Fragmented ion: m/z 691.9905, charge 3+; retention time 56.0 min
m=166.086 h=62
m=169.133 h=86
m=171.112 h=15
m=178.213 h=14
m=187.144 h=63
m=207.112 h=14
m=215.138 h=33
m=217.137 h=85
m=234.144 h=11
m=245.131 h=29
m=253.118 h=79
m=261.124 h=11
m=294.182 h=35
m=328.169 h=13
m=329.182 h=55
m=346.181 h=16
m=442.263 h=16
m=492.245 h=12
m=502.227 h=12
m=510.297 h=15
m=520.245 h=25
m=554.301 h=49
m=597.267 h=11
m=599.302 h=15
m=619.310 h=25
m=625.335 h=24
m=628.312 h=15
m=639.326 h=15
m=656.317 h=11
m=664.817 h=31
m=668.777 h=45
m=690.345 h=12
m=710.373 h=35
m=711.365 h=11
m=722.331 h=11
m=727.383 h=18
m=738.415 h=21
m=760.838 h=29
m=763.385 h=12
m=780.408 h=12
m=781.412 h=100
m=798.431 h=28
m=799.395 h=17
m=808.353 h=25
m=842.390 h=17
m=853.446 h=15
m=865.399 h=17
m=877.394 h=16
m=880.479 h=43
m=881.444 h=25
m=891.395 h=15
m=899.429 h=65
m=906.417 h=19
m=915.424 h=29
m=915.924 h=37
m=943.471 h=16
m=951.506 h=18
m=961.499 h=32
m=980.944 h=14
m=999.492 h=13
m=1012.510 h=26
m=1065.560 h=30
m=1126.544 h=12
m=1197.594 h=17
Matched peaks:
294.182 → y2+
554.301 → y4+
625.335 → y5+
738.415 → y6+
891.395 → y7+
664.817 → y12++
722.331 → y13++
808.353 → y15++
915.424 → y17++
980.944 → y18++
245.131 → b2+
346.181 → b3+
906.417 → y17-H2O++
328.169 → b3-H2O+
217.137 → a2+
915.924 → y17++ iso1
Shortlist:
#1 LMTLGDDGPSPVDIAPYFK with a calcium ion in place of two protons (+37.947 Da); the site is not settled, probability 0.90
Measured neutral mass: 2072.950 Da

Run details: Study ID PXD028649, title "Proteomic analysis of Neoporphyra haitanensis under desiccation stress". The sample material stems from Pyropia haitanensis. The sample: material: thalli; treatment: desiccation to 5% relative water content. The digest was prepared with trypsin. Spectra from Orbitrap Fusion Lumos, fragmentation method HCD.